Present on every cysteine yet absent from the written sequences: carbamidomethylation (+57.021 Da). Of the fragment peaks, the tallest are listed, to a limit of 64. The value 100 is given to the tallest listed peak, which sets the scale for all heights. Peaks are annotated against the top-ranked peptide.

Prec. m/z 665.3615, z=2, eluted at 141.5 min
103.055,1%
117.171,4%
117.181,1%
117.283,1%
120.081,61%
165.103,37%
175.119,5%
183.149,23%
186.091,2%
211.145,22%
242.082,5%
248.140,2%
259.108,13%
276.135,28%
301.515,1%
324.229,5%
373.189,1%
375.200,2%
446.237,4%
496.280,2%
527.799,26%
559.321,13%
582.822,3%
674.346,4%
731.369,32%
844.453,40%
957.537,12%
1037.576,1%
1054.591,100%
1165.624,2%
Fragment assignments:
- 175.119: y1 +R
- 375.200: y3 +AE
- 446.237: y4 +A
- 559.321: y5 +L
- 674.346: y6 +D
- 731.369: y7 +G
- 844.453: y8 +L
- 957.537: y9 +L
- 1054.591: y10 +P
- 527.799: y10²⁺
- 276.135: b2 +FQ
- 373.189: b3 +P
- 1165.624: y11-NH3
- 582.822: y11-H2O²⁺
- 259.108: b2-NH3
- 248.140: a2
- 183.149: int(PL-CO)
- 211.145: int(PL)
- 324.229: int(PLL)
- 496.280: int(PLLGD)
- 120.081: imm. F
Best match: FQPLLGDLAAER [0.99]
Elemental formula: C60H96N16O18
Calculated monoisotopic mass: 1328.7089 Da
Precursor error: -0.3 ppm
Share of listed intensity explained: 88%
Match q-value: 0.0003
Protein match: Ribosome biogenesis regulatory protein (RRS1, A0A8V0XK68)
Protein positions: 260-271
Organism: Gallus gallus
Residues whose order the peaks leave open: F1-Q2, A10-E11

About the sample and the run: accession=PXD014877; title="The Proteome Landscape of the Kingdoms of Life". Conditions of this sample: organism: Gallus gallus; fraction: high-pH fraction 7. Cleavage enzyme: trypsin. Acquired on Q Exactive with HCD.